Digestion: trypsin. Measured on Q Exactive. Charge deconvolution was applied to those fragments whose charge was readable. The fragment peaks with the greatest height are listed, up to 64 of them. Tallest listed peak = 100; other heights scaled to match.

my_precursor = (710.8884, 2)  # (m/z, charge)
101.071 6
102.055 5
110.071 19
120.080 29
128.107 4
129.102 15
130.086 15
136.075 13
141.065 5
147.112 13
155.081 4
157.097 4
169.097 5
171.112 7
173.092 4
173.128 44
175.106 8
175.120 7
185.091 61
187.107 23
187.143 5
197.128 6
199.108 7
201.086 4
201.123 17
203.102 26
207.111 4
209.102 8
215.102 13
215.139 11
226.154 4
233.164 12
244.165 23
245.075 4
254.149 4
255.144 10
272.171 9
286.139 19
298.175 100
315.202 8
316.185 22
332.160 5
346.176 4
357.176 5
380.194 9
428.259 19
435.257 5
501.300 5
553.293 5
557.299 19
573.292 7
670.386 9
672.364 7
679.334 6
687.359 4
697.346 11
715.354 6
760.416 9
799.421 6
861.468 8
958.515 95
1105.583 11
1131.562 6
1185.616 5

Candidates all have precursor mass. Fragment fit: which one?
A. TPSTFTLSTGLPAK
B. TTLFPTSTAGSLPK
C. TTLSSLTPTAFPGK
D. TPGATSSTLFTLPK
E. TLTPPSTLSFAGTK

Answer: B, TTLFPTSTAGSLPK. Ion matches (b and y): 4 for A, 10 for B, 5 for C, 3 for D and 5 for E.

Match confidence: 99%
Assignments: 120.080 [immonium F], 129.102 [y1-H2O], 130.086 [y1-NH3], 147.112 [y1], 155.081 [internal TA-H2O], 171.112 [internal PT-CO], 173.092 [internal TA], 173.128 [internal SL-CO], 175.106 [a2], 185.091 [b2-H2O], 187.143 [internal TL-CO], 197.128 [internal TL-H2O], 199.108 [internal PT], 201.123 [internal SL], 203.102 [b2], 215.139 [internal TL], 226.154 [y2-H2O], 244.165 [y2], 286.139 [internal PTS], 298.175 [b3-H2O], 316.185 [b3], 346.176 [internal FPT], 501.300 [y5], 553.293 [y11^2], 760.416 [y8], 861.468 [y9], 958.515 [y10], 1105.583 [y11]